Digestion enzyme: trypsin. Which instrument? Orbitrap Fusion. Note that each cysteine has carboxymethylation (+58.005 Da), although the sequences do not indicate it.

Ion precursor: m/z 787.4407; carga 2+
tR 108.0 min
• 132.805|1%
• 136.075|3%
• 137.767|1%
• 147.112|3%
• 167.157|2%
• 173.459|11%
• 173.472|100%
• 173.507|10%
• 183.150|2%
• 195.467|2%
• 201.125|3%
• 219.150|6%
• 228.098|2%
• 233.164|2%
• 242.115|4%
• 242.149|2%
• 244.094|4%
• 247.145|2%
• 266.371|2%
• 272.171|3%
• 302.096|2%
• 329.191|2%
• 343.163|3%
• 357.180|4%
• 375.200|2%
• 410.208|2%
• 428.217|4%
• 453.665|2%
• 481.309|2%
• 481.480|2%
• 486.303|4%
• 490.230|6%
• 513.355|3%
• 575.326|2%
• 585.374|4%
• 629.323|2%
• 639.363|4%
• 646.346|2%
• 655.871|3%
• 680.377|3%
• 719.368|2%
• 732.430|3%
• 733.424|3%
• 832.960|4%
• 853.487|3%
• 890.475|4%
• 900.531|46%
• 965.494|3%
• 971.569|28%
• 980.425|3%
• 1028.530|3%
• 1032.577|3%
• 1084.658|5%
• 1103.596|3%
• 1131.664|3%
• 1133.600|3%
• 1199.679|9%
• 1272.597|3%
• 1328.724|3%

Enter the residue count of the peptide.
Number of residues: 14.

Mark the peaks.
ion	m/z
y2 +PR	272.171
y4 +TL	486.303
y5 +V	585.374
y8 +PFA	900.531
y9 +A	971.569
y10 +L	1084.658
y11 +D	1199.679
b2 +FV	247.145
b3 +Q	375.200
b4 +D	490.230
a2	219.150
VQD internal	343.163
QDL internal	357.180
QDLA internal	428.217

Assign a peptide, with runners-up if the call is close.
FVQDLAPFAVTLPR
Estimated confidence: very high
Competing matches: n/a